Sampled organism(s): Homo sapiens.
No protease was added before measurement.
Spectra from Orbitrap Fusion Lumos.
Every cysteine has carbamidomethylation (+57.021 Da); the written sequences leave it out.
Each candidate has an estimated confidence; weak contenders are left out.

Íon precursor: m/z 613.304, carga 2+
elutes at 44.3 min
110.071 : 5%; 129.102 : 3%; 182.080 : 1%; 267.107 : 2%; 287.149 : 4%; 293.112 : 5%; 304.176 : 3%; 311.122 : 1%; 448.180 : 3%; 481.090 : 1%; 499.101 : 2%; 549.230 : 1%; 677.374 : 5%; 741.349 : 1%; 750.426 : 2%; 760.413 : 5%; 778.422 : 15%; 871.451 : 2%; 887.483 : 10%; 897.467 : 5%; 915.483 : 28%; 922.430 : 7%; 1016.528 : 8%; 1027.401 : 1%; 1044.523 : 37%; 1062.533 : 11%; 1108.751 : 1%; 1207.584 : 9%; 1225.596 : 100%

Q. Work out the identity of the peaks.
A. 182.080 (y1 +Y); 311.122 (y2 +E); 448.180 (y3 +H); 549.230 (y4 +T); 922.430 (y7 +PLY); 304.176 (b2 +FR); 677.374 (b5 +PLY); 778.422 (b6 +T); 915.483 (b7 +H); 1044.523 (b8 +E); 293.112 (y2-H2O); 287.149 (b2-NH3); 760.413 (b6-H2O); 897.467 (b7-H2O); 750.426 (a6); 887.483 (a7); 1016.528 (a8); 1225.596 (parent); 267.107 (int(HE)); 741.349 (int(PLYTHE)); 110.071 (immonium H)

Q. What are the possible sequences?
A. FRPLYTHEY, firm